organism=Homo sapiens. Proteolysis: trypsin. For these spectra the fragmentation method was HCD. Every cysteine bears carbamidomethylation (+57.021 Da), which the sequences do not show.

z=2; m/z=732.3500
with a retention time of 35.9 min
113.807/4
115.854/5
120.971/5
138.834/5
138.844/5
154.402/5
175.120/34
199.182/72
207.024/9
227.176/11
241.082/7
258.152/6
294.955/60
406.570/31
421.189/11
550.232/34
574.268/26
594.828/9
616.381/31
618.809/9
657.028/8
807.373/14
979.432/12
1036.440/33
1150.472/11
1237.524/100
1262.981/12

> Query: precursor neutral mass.
Applying (m/z − 1.00728) × 2 yields 1462.685 Da.

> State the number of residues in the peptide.
Length: 14 residues.

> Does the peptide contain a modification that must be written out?
Negative.

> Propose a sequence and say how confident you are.
LISNGGDSAVEMDR
Confidence: confident

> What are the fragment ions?
175.12: y1, 199.18: a2, 227.18: b2, 421.19: y3, 550.23: y4, 807.37: y7, 979.43: y9, 1036.44: y10, 1150.47: y11, 1237.52: y12

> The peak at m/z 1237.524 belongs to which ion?
m/z: 1237.524 | Ion: y12 | Description: the last 12 residues (SNGGDSAVEMDR), charge 1+

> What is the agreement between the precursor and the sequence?
The theoretical value, m/z 732.3434, yields a relative error of +9.0 ppm.

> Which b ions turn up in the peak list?
b2.

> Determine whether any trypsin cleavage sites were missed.
None.